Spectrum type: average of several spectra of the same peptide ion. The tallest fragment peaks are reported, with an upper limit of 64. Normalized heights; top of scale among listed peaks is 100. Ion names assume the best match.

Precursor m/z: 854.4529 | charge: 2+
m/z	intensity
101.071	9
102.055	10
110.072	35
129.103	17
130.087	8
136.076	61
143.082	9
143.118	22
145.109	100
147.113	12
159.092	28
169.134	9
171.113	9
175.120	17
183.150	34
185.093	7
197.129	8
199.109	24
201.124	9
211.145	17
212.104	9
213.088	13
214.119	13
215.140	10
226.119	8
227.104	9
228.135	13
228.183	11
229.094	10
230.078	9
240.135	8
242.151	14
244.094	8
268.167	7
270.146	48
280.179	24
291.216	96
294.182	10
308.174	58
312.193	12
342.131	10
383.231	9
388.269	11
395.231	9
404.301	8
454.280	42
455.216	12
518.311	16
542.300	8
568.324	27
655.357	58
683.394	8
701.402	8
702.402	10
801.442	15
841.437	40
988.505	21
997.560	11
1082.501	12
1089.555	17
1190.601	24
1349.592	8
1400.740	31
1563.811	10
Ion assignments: 136.076 [imm(Y)], 145.109 [tag ion], 159.092 [imm(W)], 183.150 [int(PI-CO)], 197.129 [int(IT-H2O)], 211.145 [int(PI)], 215.140 [int(IT)], 280.179 [a1], 291.216 [y1], 294.182 [int(PIT-H2O)], 308.174 [b1], 312.193 [int(PIT)], 454.280 [y2], 518.311 [b3], 568.324 [y3], 655.357 [y4], 702.402 [b5-H2O], 841.437 [y5], 988.505 [y6], 1089.555 [y7], 1190.601 [y8], 1400.740 [y10]
Assignment: [iTRAQ4plex]-YPITTFWSNYK[iTRAQ4plex], probability 0.99
Elemental formula: C78[13C]6H118N16[15N]2O20
Calculated mass: 1706.8912 Da
Matched intensity: 59%
Bonds covered: 9 of 10

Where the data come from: This one is from Plasmodium falciparum. Frag. method: HCD.